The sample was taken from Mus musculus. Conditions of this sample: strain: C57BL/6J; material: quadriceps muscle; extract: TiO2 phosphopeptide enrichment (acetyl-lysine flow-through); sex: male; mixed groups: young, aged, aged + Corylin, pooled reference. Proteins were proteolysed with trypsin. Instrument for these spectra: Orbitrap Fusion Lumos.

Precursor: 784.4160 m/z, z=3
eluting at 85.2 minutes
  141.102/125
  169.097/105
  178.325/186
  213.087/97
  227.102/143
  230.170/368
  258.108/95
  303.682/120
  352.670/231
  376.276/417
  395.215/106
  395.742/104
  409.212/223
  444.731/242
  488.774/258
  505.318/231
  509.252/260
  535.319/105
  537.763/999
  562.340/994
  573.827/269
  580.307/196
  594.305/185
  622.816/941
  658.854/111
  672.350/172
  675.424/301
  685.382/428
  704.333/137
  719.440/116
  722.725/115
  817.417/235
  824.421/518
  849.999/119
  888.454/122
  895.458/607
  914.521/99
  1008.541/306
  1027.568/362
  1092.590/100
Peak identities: y1 = 376.276, y2 = 505.318, y3 = 562.340, y4 = 675.424, y5 = 824.421, y6 = 895.458, y7 = 1008.541, b4 = 704.333, b4++ = 352.670, b5 = 817.417, b5++ = 409.212, b6 = 888.454, b6++ = 444.731, b7++ = 509.252, b8++ = 537.763, b9++ = 594.305, b10++ = 622.816, b11++ = 672.350, b3-H3PO4 = 535.319, b4-H3PO4++ = 303.682, b5-H3PO4 = 719.440, b6-H3PO4++ = 395.742, b8-H3PO4++ = 488.774, b10-H3PO4++ = 573.827, AEG internal = 258.108, intact tag = 230.170
Possible peptides:
#1 (+229.16)-VS(+79.97)HALAEGLGVIAC(+45.99)IGEK(+229.16), probability 0.99
Calculated mass: 2350.2196 Da | Matched intensity: 79% | Cleavages seen: 14 of 17 | Neutral mass: 2350.226 Da